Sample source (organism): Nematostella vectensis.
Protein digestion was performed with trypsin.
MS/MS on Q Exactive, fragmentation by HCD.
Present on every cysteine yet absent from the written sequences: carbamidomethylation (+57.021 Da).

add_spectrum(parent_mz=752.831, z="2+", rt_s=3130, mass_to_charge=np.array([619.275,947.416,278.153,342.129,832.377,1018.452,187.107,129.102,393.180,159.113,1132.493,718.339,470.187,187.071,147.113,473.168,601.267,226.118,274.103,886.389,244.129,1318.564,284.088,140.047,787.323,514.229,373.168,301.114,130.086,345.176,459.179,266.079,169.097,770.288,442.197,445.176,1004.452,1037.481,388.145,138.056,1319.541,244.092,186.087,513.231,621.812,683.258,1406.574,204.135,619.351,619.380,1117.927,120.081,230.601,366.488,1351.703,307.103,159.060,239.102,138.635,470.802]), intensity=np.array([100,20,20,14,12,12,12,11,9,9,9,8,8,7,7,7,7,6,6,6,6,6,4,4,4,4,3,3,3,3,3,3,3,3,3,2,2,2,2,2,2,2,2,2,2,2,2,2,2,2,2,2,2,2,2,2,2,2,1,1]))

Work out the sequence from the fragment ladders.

The neutral mass calculated from the precursor m/z 752.831 and charge 2+ is 1503.647 Da.

y-ion ladder, read starting at the C-terminus, from H2O plus a proton (19.018):
y1 147.113: +128.095 = K
y2 278.153: +131.040 = M
y3 393.180: +115.027 = D
y5 619.275: +226.095 = a gap that fits E + P (order open)
y6 718.339: +99.064 = V
y7 832.377: +114.038 = N
y8 947.416: +115.039 = D
y9 1018.452: +71.036 = A
y10 1132.493: +114.041 = N
y? 1318.564: +186.071 = a gap that fits W, or A + D, or E + G (order open)
Spacing between the final y ion and MH+: 186.09 = a gap that fits W, or S + V (order open)

b-ion series, N-terminus onward, starting at 1.007 (a proton):
b2 187.107: +186.100 = a gap that fits S + V (order open)
b3 244.129: +57.022 = G
b4 373.168: +129.039 = E
b? 787.323: +414.155 = residues left unassigned
b? 886.389: +99.066 = V

What the steps support is (186.100 Da)GENADNV(226.095 Da)DMK; they leave the rest open.

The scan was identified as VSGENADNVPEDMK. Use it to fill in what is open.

VS accounts for the 186.100 gap (calc. 186.100).
PE accounts for the 226.095 gap (calc. 226.095).
Peptide mass: 1503.651 Da (calculated).

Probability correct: 99%
What each peak is: y1 147.11; y2 278.15; y3 393.18; y5 619.28; y6 718.34; y7 832.38; y8 947.42; y9 1018.45; y10 1132.49; y12 1318.56; b2 187.11; b3 244.13; b4 373.17; b8 787.32; b9 886.39; y1-H2O 129.10; y1-NH3 130.09; y5-H2O 601.27; b2-H2O 169.10; b3-H2O 226.12; b5-NH3 470.19; b8-NH3 770.29; a2 159.11; a4 345.18; int. NA 186.09; int. GE 187.07; int. EN 244.09; int. SGE 274.10; int. GEN 301.11; int. PED 342.13; int. SGEN 388.15; int. PEDM 473.17